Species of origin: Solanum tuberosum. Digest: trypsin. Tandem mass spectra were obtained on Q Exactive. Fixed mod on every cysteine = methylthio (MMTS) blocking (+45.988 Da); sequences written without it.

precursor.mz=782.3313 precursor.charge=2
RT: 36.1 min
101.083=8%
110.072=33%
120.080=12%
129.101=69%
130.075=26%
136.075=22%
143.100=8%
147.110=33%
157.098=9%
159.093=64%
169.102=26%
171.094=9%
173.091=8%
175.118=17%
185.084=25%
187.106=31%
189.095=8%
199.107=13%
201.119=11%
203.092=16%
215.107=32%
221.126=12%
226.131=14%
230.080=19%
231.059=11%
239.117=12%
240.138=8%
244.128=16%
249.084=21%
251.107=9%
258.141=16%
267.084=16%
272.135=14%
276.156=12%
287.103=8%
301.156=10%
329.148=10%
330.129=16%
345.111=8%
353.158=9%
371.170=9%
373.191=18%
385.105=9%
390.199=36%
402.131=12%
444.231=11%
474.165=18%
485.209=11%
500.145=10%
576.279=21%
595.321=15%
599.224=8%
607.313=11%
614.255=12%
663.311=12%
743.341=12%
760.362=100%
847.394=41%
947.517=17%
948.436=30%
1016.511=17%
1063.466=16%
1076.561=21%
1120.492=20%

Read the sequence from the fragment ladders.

Precursor at m/z 782.3313 and 2+, hence neutral mass 1562.648 Da.

Starting from water plus a proton (19.018), the y series reads from the C-terminus:
y1 147.110: +128.092 = K
y2 276.156: +129.046 = E
y3 390.199: +114.043 = N
y4 576.279: +186.080 = W
y5 663.311: +87.032 = S
y6 760.362: +97.051 = P
y7 847.394: +87.032 = S
y8 948.436: +101.042 = T
y9 1063.466: +115.030 = D
y10 1120.492: +57.026 = G
Whole peptide (MH+) minus the last y ion: 443.16 = a gap, left open

These steps get as far as <gap 443.16>GDTSPSWNEK, leaving the gaps open.

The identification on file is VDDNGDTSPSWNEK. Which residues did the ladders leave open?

443.16 Da is VDDN, whose residues add up to 443.165.
Its calculated mass is 1562.648 Da, and the precursor gives 1562.648.

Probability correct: 0.99
Explained peaks: 760.362 (y6) | 129.101 (y1-18) | 159.093 (imm(W)) | 847.394 (y7) | 390.199 (y3) | 147.110 (y1) | 187.106 (a2) | 948.436 (y8) | 576.279 (y4) | 1120.492 (y10) | 330.129 (b3) | 258.141 (y2-18) | 1063.466 (y9) | 276.156 (y2) | 663.311 (y5) | 743.341 (y6-17) | 614.255 (int PSWNE) | 353.158 (int PSW-18) | 371.170 (int PSW)